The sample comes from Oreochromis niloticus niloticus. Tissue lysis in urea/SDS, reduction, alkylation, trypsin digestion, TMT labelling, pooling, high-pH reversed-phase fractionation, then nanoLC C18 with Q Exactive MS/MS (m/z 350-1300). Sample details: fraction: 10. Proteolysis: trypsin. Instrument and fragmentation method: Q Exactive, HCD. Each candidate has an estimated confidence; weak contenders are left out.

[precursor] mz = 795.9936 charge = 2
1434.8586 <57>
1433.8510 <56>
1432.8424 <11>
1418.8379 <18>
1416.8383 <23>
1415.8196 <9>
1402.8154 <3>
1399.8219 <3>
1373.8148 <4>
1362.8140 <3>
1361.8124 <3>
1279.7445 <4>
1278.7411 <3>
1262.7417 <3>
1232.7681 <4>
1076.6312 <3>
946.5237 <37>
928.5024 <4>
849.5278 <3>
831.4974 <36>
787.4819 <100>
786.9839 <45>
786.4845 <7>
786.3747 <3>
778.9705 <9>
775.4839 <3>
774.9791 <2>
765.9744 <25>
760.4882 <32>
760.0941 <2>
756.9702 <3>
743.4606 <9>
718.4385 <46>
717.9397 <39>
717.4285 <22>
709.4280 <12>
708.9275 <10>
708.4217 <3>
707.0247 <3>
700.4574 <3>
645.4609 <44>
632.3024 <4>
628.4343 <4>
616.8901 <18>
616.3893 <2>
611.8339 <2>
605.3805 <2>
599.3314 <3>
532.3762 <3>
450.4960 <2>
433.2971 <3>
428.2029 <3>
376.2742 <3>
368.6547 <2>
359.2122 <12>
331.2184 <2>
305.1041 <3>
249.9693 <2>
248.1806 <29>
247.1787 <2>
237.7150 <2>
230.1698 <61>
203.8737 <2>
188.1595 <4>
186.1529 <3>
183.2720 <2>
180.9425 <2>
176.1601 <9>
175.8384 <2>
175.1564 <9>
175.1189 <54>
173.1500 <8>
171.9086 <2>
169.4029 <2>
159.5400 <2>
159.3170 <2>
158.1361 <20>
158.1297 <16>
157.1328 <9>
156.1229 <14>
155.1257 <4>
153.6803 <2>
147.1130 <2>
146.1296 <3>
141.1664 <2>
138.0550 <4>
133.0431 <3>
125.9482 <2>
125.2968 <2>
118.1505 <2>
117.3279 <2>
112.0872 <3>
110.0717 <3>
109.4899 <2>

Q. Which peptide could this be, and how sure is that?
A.
1) [TMT6plex]-EK[TMT6plex]DDLK[TMT6plex]R 85%

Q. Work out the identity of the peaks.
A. 175.1189 = y1, 532.3762 = y2, 645.4609 = y3, 760.4882 = y4, 1232.7681 = y6, 616.8901 = y6++, 359.2122 = b1, 831.4974 = b3, 946.5237 = b4, 628.4343 = y3-NH3, 743.4606 = y4-NH3, 331.2184 = a1, 786.9839 = parent-H2O++, 787.4819 = parent-NH3++, 112.0872 = imm R-NH3, 230.1698 = whole tag

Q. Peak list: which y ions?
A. y1, y2, y3, y4 and y6.